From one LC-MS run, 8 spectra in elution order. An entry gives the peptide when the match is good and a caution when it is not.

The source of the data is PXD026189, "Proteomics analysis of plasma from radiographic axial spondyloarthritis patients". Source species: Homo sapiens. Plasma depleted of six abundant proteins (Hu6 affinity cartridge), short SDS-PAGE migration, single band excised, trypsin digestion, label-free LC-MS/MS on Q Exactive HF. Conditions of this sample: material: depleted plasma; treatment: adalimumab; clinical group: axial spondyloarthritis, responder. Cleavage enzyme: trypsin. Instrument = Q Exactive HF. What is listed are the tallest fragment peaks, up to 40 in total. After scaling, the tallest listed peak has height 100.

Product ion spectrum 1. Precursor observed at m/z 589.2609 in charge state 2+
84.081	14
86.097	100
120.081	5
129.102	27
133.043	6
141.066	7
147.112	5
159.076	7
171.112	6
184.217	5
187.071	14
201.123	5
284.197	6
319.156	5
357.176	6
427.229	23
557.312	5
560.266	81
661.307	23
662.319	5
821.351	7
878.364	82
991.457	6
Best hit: ADIGC[Carbamidomethyl]TPGSGKD - very strong, 99%
Modifications: carbamidomethylation on C5
Molecular formula: C46H76N14O20S
Share of listed intensity explained: 85%
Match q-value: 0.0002
Source protein: Complement C3 (C3, P01024)
Explained peaks:
immonium L/I 86.10
y9 878.36
y6 560.27
y7 661.31
internal-PGSGK 427.23
immonium K-NH3 84.08
b2 187.07
y8 821.35
a2 159.08
y10 991.46
immonium C(cam) 133.04
b4 357.18
internal-IG 171.11
y3 319.16

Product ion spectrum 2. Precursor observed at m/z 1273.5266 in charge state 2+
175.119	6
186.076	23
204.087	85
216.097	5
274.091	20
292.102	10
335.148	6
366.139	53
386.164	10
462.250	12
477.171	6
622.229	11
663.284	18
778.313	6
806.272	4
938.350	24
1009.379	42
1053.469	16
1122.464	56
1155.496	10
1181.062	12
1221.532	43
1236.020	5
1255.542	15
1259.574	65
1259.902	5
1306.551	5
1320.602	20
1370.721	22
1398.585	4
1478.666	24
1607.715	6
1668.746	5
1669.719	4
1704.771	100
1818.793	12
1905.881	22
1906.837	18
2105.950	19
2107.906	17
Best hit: SQC[Carbamidomethyl]TYSN[Deamidated]PEGTVVLAC[Carbamidomethyl]DQAQ[Deamidated]C[Carbamidomethyl]R - weak, 55%; else SQC[Carbamidomethyl]TYSN[Deamidated]PEGTVVLAC[Carbamidomethyl]DQ[Deamidated]AQC[Carbamidomethyl]R - very weak, 35%; else SQC[Carbamidomethyl]TYSNPEGTVVLAC[Carbamidomethyl]DQ[Deamidated]AQC[Carbamidomethyl]R isolated at M+1 - very weak, 5%
Source protein: Carboxypeptidase N subunit 2 (CPN2, P22792)
Explained peaks (best match):
y15 1704.77
y9 1122.46
y10 1221.53
y8 1009.38
y7 938.35
y13 1478.67
y11 1320.60
y17 1906.84
y5 663.28
b5-H2O 622.23
y6 778.31
y2 335.15
y1 175.12
b4 477.17
y14 1607.72
b2 216.10

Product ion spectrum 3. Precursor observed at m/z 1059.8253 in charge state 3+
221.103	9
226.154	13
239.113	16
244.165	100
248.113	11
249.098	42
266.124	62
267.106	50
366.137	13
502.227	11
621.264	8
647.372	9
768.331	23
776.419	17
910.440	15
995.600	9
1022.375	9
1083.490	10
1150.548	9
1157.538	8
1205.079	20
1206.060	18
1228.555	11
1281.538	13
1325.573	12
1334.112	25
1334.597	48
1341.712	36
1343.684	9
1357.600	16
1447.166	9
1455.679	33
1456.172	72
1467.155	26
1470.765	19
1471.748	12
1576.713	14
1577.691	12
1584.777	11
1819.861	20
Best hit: HQ[Deamidated]PQEFPTYVEPTNDEIC[Carbamidomethyl]EAFRKDPK isolated at M+1 - strong, 90%
Modifications: deamidation on Q2 and carbamidomethylation on C18
Molecular formula: C140H206N36O47S
Share of listed intensity explained: 64%
Explained peaks:
y2 244.17
y24 2+ M+1 1456.17
b2 267.11
y22-NH3 2+ 1334.60
b2-H2O 249.10
y24 2+ 1455.68
b24 2+ 1467.16
y22-H2O 2+ 1334.11
b6 768.33
y15 1819.86
y20 2+ 1205.08
a2 239.11
b11 1357.60
y15 2+ 910.44
y2-H2O 226.15
b10 1228.56
internal-PQEF 502.23
y24-NH3 2+ 1447.17
y9 1150.55
b5 621.26

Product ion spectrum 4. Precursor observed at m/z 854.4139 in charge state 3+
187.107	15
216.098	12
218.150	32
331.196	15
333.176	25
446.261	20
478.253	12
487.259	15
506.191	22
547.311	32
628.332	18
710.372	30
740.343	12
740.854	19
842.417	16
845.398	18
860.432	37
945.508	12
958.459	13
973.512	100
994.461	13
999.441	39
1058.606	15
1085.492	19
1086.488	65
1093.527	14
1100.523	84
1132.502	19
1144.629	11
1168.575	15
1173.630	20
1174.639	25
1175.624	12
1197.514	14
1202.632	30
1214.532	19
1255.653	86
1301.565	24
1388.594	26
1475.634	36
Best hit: GM[Oxidation]TRPLSTLISSSQSC[Carbamidomethyl]Q[Deamidated]YTLDAK - strong, 95%
Modifications: oxidation on M2, carbamidomethylation on C16 and deamidation on Q17
Molecular formula: C106H177N29O40S2
Share of listed intensity explained: 56%
Source protein: Apolipoprotein B-100 (APOB, P04114)
Explained peaks:
b9 973.51
y9 1086.49
y8 999.44
b8 860.43
y13 1475.63
y5 547.31
y2 218.15
y6 710.37
y12 1388.59
b11 M+1 1174.64
y3 333.18
y11 1301.57
y4 446.26
b11 1173.63
y10 1214.53
b8-H2O 842.42
b9 2+ 487.26
y10-NH3 1197.51
b9-H2O 2+ 478.25
internal-SQ 216.10

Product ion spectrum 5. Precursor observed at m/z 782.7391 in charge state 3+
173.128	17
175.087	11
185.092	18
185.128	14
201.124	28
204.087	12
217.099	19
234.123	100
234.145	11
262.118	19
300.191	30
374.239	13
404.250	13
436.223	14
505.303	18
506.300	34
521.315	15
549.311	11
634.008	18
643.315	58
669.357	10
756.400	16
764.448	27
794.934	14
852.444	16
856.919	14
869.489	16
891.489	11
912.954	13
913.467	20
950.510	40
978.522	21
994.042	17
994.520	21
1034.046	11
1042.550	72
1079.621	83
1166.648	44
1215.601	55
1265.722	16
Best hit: NFPSPVDAAFRQ[Deamidated]GHNSVFLIK isolated at M+1 - moderate, 75%
Explained peaks:
a2 234.12
y19 2+ 1042.55
y17 2+ 950.51
b2 262.12
y18 2+ 994.04
y15 2+ 852.44
y14 2+ 794.93
y19-NH3 2+ 1034.05

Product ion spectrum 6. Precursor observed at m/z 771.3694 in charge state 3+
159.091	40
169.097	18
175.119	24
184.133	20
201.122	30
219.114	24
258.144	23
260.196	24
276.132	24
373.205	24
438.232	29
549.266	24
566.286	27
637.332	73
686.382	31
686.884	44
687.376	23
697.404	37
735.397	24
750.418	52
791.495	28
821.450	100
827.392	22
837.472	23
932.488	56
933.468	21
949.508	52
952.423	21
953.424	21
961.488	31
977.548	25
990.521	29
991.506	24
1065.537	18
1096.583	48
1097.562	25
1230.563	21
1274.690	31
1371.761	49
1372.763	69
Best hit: GGYGSTQATFM[Oxidation]VFQALAQYQK - strong, 90%
Modifications: oxidation on M11
Molecular formula: C104H154N26O32S
Share of listed intensity explained: 40%
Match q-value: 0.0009
Explained peaks:
y7 821.45
y5 637.33
y8-NH3 932.49
y8 949.51
y6 750.42
y9 1096.58
y3 438.23
y4 566.29
y4-NH3 549.27
y2-NH3 258.14
b10-H2O M+1 953.42
b10-H2O 952.42

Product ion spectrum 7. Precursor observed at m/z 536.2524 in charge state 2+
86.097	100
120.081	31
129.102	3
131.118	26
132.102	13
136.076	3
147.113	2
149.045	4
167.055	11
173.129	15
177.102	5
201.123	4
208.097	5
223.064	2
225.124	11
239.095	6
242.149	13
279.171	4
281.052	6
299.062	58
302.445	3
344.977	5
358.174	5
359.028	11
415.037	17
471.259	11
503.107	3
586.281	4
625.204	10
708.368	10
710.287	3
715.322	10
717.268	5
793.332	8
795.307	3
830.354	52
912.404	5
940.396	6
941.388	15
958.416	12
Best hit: no reliable match

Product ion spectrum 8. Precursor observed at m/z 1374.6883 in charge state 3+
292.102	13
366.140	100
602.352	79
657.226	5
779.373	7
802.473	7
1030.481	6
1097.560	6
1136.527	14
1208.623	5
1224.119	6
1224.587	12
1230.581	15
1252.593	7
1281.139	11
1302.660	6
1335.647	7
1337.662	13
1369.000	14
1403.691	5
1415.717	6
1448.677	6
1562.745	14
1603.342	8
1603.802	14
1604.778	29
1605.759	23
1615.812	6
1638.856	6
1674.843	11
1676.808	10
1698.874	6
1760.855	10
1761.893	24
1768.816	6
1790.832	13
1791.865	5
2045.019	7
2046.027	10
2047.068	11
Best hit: NNNEKDMALTAFVLISLQEAKDIC[Carbamidomethyl]EEQ[Deamidated]VN[Deamidated]SLPGSITK - very weak, 35%; else NNNEKDMALTAFVLISLQ[Deamidated]EAKDIC[Carbamidomethyl]EEQVN[Deamidated]SLPGSITK - very weak, 25%; else NNNEKDMALTAFVLISLQ[Deamidated]EAKDIC[Carbamidomethyl]EEQ[Deamidated]VNSLPGSITK - very weak, 20%
Too few site-determining ions to place the modification firmly.
Explained peaks (best match):
y6 602.35
b16 1761.89
precursor-NH3 3+ 1369.00
y24 2+ 1337.66
y22 2+ 1224.59
b15 1674.84
y23 2+ 1281.14
y15 1676.81
b31 2+ 1760.86
y29 2+ 1603.34
y8 802.47
b9 1030.48
y30 2+ 1638.86
b13 1448.68
b25-H2O 2+ 1415.72
y16 1791.87
y13 1403.69